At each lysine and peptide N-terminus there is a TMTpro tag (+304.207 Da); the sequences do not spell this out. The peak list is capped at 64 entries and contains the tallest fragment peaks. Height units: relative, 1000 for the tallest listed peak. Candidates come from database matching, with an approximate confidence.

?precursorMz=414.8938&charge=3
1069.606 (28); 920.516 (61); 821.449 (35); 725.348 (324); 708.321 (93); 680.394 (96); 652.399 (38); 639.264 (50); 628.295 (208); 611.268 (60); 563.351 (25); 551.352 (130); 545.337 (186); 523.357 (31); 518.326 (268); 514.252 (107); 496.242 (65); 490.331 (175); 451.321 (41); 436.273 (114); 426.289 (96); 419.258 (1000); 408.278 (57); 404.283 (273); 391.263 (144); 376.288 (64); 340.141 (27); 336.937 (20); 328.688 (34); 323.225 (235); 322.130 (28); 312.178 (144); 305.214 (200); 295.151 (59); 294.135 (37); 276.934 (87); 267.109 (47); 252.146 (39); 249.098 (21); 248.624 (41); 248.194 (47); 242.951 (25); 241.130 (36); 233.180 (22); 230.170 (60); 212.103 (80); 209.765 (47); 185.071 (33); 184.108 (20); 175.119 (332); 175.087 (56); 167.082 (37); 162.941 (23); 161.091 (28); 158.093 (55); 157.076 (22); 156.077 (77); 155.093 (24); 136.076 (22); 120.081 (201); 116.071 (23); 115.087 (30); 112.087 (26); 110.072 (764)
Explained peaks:
m/z 175.119: y1 +R
m/z 312.178: y2 +H
m/z 514.252: y3 +W(+15.99)
m/z 628.295: y4 +N
m/z 725.348: y5 +P
m/z 419.258: b1 +N
m/z 518.326: b2 +V
m/z 158.093: y1-NH3
m/z 295.151: y2-NH3
m/z 496.242: y3-H2O
m/z 611.268: y4-NH3
m/z 708.321: y5-NH3
m/z 391.263: a1
m/z 490.331: a2
m/z 184.108: internal-PN-CO
m/z 212.103: internal-PN
m/z 340.141: internal-W(+15.99)H
m/z 110.072: immonium H
m/z 112.087: immonium R-NH3
m/z 305.214: intact tag
Peptide call: NVPNW(+15.99)HR
Reliability: good, 90%
Alternative assignments: none in contention
Molecular formula: C49[13C]7H84N16[15N]2O14
Monoisotopic mass: 1241.6590 Da
Bond coverage: 6 of 6
Protein match: GTP-binding nuclear protein Ran (RAN, P62826)
Protein positions: 100-106
Neutral mass: 1241.660 Da
Order taken from the database: none

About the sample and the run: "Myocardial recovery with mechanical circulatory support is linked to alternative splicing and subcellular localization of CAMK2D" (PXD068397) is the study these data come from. Origin (species): Homo sapiens. The digest was prepared with trypsin. The instrument in this experiment was Q Exactive HF-X. The software merged each recognised isotope cluster into one peak at charge 1.